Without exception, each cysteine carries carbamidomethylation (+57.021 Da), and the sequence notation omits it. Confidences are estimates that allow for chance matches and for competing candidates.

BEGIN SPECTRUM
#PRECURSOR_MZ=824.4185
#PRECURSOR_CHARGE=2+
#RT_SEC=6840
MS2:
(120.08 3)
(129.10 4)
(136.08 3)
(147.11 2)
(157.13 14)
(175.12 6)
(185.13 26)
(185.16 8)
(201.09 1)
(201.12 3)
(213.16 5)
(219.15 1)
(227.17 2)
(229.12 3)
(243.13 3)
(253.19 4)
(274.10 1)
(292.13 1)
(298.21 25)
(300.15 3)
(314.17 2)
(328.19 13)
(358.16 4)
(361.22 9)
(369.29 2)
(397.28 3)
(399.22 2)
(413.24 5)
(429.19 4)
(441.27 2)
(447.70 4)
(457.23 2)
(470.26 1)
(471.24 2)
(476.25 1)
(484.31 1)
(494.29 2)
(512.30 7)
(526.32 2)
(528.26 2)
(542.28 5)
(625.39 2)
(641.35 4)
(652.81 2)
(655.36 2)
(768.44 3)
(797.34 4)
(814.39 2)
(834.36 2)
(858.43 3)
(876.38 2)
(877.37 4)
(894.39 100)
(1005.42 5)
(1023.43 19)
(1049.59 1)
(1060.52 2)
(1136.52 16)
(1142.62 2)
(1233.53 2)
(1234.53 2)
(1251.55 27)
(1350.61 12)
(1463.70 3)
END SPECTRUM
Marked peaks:
175.12	y1+ +R
361.22	y3+ +SV
476.25	y4+ +D
797.34	y7+ +GTM[Dioxidation]
894.39	y8+ +P
447.70	y8++
1023.43	y9+ +E
1136.52	y10+ +L
1251.55	y11+ +D
1350.61	y12+ +V
1463.70	y13+ +L
185.13	b2+ +AI
298.21	b3+ +L
397.28	b4+ +V
512.30	b5+ +D
625.39	b6+ +L
876.38	y8-H2O+
877.37	y8-NH3+
1005.42	y9-H2O+
1233.53	y11-H2O+
494.29	b5-H2O+
157.13	a2+
369.29	a4+
484.31	a5+
185.16	internal LV-CO
201.12	internal DL-CO
213.16	internal LV
227.17	internal IL
229.12	internal DL
243.13	internal LE
328.19	internal LVD
358.16	internal DLE
441.27	internal ILVD
457.23	internal VDLE
1234.53	y11-H2O+ isotope
Match: AILVDLEPGTM[Dioxidation]DSVR
Chance of being right: 85%
PTMs: dioxidation on M11
Calculated monoisotopic mass: 1646.8185 Da
Explained intensity: 82%
Cleavages seen: 10 of 14
Precursor neutral mass: 1646.822 Da
Stretches of unproven order: A1-I2, G9-M11, S13-V14

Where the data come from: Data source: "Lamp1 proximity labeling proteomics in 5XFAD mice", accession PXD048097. Origin (species): Mus musculus. Digestion enzyme: trypsin. Setup: Q Exactive, HCD.